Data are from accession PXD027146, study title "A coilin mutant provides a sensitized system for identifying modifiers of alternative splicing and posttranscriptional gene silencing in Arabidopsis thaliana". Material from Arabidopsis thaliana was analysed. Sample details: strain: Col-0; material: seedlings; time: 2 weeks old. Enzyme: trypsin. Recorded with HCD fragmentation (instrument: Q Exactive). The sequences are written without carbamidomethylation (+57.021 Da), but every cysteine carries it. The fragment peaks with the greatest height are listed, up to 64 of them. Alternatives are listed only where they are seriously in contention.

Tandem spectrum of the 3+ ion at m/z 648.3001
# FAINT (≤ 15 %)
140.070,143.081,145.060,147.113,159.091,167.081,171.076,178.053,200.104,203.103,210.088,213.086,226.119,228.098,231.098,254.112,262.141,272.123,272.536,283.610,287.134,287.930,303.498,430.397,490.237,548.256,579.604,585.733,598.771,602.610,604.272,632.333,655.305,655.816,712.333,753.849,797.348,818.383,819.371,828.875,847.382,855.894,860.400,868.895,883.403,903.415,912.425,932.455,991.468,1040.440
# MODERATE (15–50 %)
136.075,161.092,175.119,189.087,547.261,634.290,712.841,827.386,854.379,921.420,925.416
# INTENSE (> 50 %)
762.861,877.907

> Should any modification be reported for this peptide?
No reportable modification.

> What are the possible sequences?
TSTETNLRDAGYSGWER - firm, 99%

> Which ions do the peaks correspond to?
877.907: y15 2+, 762.861: y13 2+, 827.386: y14 2+, 921.420: y16 2+, 634.290: y5, 161.092: a2, 175.119: y1, 712.841: y12 2+ M+1, 189.087: b2, 136.075: imm Y, 854.379: y7, 547.261: y4, 925.416: y8, 818.383: y14-H2O 2+, 712.333: y12 2+, 171.076: b2-H2O, 1040.440: y9, 868.895: y15-H2O 2+, 231.098: internal-TE, 912.425: y16-H2O 2+, 598.771: y10 2+, 272.123: b3-H2O, 159.091: imm W, 203.103: internal-TE-CO, 797.348: y6, 655.305: b12 2+, 753.849: y13-H2O 2+, 490.237: y3, 262.141: a3, 287.134: y2-NH3, 213.086: internal-TE-H2O, 145.060: internal-SG

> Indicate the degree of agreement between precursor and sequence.
Theory gives m/z 648.3012; the error is then -1.7 ppm.